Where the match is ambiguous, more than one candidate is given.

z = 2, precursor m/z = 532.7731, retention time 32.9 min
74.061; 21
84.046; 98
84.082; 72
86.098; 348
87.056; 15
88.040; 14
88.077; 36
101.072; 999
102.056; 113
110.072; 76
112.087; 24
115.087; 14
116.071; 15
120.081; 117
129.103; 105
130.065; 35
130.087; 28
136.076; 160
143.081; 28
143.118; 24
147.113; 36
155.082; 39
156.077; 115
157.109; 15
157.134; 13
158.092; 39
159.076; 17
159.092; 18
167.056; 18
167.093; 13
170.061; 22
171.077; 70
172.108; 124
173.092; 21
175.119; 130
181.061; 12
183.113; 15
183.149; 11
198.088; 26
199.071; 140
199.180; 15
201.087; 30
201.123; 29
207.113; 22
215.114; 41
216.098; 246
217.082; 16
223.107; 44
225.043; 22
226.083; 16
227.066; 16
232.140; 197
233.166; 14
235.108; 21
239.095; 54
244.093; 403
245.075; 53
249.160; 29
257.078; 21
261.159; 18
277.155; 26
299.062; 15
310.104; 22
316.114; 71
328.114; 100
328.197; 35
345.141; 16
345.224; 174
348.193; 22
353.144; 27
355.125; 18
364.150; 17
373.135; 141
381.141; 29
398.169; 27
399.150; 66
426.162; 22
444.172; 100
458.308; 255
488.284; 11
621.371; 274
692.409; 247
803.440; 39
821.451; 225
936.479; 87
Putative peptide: [+57.0215]-ADEAYLIGR
Est. probability: 75%
Could also be: other, 25%
Observed mass: 1063.532 Da
Ions assigned: 84.046 is immonium E-H2O; 86.098 is immonium L/I; 88.040 is immonium D; 101.072 is a1; 102.056 is immonium E; 112.087 is immonium R-NH3; 136.076 is immonium Y; 157.109 is y1-H2O; 158.092 is y1-NH3; 173.092 is internal EA-CO; 175.119 is y1; 201.087 is internal EA; 207.113 is internal AY-CO; 215.114 is y2-NH3; 216.098 is a2; 217.082 is internal DE-CO; 226.083 is b2-H2O; 227.066 is internal DE-H2O; 232.140 is y2; 235.108 is internal AY; 244.093 is b2; 245.075 is internal DE; 249.160 is internal YL-CO; 277.155 is internal YL; 316.114 is internal DEA; 328.197 is y3-NH3; 345.141 is a3; 345.224 is y3; 348.193 is internal AYL; 355.125 is b3-H2O; 364.150 is internal EAY; 373.135 is b3; 426.162 is b4-H2O; 444.172 is b4; 458.308 is y4; 621.371 is y5; 692.409 is y6; 803.440 is y7-H2O; 821.451 is y7; 936.479 is y8

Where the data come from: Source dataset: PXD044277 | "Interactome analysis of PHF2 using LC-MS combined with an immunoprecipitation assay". The sample is from Homo sapiens. Experimental condition: strain: HepG2; material: cells; genotype: overexpression of Flag/SBP-tagged PHF2; extract: streptavidin affinity pull-down; treatment: bait: Flag/SBP-PHF2. The peptides come from proteins digested with trypsin. Acquisition details: instrument Q Exactive, fragmentation HCD.